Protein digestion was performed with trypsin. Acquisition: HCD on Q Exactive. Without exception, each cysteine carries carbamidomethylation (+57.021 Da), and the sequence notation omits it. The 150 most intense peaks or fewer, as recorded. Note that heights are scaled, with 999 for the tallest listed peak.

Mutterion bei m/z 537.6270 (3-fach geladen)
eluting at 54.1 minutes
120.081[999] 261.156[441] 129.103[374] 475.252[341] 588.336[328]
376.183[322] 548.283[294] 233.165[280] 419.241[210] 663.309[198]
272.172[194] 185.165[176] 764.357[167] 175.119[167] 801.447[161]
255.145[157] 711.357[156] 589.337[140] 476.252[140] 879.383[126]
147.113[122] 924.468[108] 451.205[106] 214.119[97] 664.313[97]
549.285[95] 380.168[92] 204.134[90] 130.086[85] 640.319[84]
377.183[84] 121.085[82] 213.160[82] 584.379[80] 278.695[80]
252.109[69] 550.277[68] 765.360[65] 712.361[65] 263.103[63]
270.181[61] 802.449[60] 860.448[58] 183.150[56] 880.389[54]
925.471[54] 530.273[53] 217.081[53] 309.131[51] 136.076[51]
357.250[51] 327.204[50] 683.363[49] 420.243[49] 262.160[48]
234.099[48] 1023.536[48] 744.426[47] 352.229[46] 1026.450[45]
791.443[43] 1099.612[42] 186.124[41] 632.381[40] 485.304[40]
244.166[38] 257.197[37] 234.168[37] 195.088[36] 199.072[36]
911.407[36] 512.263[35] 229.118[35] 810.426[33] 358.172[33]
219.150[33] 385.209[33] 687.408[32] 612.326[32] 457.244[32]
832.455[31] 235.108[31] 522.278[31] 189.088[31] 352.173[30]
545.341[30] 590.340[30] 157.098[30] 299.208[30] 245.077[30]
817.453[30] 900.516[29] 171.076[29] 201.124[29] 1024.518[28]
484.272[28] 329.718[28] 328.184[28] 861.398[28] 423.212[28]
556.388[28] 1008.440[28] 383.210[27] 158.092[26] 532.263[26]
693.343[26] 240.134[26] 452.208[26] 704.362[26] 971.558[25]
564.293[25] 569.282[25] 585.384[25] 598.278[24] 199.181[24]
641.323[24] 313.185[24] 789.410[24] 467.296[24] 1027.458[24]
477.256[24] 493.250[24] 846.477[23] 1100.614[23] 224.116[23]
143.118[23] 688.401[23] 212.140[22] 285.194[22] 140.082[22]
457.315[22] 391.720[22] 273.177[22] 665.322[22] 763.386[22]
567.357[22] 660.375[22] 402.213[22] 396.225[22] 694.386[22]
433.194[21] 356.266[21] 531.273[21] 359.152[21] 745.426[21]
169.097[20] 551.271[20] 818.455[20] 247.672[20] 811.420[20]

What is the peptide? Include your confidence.
- FIGGHGAAVGGVIVDGGK: 0.99

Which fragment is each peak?
immonium F (120.081) | immonium F M+1 (121.085) | y(1)-18 (129.103) | y(1)-17 (130.086) | y(1) (147.113) | internal VG (157.098) | internal VI-28 (185.165) | y(2)-18 (186.124) | internal GH (195.088) | y(2) (204.134) | internal VI (213.160) | internal VGG (214.119) | a(2) (233.165) | a(2) M+1 (234.168) | internal GGH (252.109) | internal GVI (270.181) | internal GGHG (309.131) | internal VGGV (313.185) | internal GGVI (327.204) | internal IVD (328.184) | y(4)-18 (358.172) | y(4) (376.183) | y(4) M+1 (377.183) | internal IVDG (385.209) | y(5)-18 (457.244) | y(5) (475.252) | y(5) M+1 (476.252) | y(5) M+2 (477.256) | b(5) (512.263) | b(6)-18 (551.271) | b(6) (569.282) | y(6) (588.336) | y(6) M+1 (589.337) | y(6) M+2 (590.340) | a(7) (612.326) | b(7) (640.319) | b(7) M+1 (641.323) | a(8) (683.363) | y(7) (687.408) | b(8)-18 (693.343) | b(8) (711.357) | b(8) M+1 (712.361) | y(8) (744.426) | y(8) M+1 (745.426) | y(9) (801.447) | y(9) M+1 (802.449) | b(9) (810.426) | y(10) (900.516) | b(11) (924.468) | b(11) M+1 (925.471) | y(11) (971.558) | b(12) (1023.536) | y(13) (1099.612) | y(13) M+1 (1100.614)